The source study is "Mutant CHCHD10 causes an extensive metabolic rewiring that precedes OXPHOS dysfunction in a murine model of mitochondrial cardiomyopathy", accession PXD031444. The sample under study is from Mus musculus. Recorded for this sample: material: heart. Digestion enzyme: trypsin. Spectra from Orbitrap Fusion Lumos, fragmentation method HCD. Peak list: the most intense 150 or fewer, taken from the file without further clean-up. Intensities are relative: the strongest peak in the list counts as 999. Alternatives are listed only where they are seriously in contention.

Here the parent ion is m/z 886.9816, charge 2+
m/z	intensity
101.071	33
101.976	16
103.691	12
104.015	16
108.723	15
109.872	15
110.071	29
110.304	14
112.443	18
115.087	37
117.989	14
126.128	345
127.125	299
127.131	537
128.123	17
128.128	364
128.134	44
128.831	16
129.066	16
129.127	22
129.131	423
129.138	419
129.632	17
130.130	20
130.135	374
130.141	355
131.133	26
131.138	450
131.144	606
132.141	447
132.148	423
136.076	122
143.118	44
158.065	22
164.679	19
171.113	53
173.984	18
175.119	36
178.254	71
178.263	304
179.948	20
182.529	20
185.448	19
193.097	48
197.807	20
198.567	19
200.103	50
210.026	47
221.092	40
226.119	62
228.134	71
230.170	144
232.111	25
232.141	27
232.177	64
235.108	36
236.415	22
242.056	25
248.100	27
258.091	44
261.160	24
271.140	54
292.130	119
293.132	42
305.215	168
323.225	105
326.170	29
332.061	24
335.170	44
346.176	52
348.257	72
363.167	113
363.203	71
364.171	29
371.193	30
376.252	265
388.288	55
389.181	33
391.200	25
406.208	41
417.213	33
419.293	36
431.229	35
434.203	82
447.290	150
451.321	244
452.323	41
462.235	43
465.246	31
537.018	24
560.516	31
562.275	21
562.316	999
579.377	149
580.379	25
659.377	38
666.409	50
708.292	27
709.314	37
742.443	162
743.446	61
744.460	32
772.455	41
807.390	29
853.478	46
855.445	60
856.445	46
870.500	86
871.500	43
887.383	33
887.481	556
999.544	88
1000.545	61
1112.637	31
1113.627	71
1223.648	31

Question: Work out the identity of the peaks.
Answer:
451.321 y1
579.377 y2
742.443 y3
870.500 y4
999.544 y5
1112.637 y6
171.113 b2
228.134 b3
391.200 b4
462.235 b5
853.478 y4-17
143.118 a2
363.203 a4
271.140 int(AAQ)
292.130 int(AGY)
363.167 int(AGYA)
371.193 int(QLE)
434.203 int(YAAQ)
101.071 immonium Q
136.076 immonium Y
305.215 cleaved tag
126.128 reporter
127.125 reporter
127.131 reporter
128.123 reporter
128.128 reporter
128.134 reporter
129.127 reporter
129.131 reporter
129.138 reporter
130.130 reporter
130.135 reporter
130.141 reporter
131.133 reporter
131.138 reporter
131.144 reporter
132.141 reporter
132.148 reporter
293.132 int(AGY)+i
364.171 int(AGYA)+i
452.323 y1+i
580.379 y2+i
743.446 y3+i
871.500 y4+i
1000.545 y5+i

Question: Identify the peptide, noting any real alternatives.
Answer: VAGYAAQLEQYQK(+304.21)
Posterior probability: 99%

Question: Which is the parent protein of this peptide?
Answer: Alpha-soluble NSF attachment protein (Napa, Q9DB05), residues 168 to 180.